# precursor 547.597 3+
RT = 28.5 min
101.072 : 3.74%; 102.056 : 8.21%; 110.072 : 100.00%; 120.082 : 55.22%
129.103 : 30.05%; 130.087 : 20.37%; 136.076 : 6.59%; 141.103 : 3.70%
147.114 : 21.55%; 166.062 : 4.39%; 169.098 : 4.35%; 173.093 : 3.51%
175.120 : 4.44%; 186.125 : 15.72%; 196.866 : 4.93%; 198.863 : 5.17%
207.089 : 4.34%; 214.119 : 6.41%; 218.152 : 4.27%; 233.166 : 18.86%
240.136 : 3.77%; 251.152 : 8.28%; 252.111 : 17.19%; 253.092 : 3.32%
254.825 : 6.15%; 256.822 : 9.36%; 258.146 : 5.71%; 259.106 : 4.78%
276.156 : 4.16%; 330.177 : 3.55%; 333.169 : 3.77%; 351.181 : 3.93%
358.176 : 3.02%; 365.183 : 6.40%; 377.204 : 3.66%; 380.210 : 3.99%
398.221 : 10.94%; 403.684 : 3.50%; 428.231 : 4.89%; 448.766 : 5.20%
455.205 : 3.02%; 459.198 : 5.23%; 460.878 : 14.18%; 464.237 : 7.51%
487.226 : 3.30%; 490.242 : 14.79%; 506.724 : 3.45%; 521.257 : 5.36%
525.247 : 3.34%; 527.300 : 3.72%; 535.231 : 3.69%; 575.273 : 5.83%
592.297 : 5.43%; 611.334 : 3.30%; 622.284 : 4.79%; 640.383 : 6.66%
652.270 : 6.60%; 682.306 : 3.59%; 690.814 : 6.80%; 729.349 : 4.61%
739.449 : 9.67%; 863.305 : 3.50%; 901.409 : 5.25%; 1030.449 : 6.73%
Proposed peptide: FLHNVEGDHQSTEK (confident)
Modified residues: none; Molecular formula: C70H105N21O25; Theoretical neutral mass: 1639.7590 Da; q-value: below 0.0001; Source protein: PhoD-like phosphatase domain-containing protein (CAALFM_C504950CA, A0A1D8PP33); Species: Candida albicans; Observed mass: 1639.769 Da
Annotation: immonium H (110.072) | immonium F (120.082) | y1-H2O (129.103) | y1 (147.114) | y1-NH3 (130.087) | a2 (233.166) | HN internal (252.111) | NV-CO internal (186.125) | y12+++ (460.878) | b3 (398.221) | LH internal (251.152) | immonium E (102.056) | y4 (464.237) | y12++ (690.814) | y9 (1030.449) | NV internal (214.119) | y6++ (365.183) | y5-NH3 (575.273) | y2-H2O (258.146) | y5 (592.297) | y8 (901.409) | y11++ (622.284) | y6 (729.349) | y2 (276.156) | b3-H2O (380.210) | HNV internal (351.181) | immonium Q (101.072) | y3 (377.204) | y12-NH3++ (682.306) | y9-H2O++ (506.724) | b9++ (525.247) | b5 (611.334)

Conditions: Sample organism: Candida albicans. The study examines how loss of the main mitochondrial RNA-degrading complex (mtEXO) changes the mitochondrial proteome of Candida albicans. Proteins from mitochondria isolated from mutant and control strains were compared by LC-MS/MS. Protease for the digest: trypsin. Fragmentation was carried out by HCD, with LTQ Orbitrap Elite as the instrument.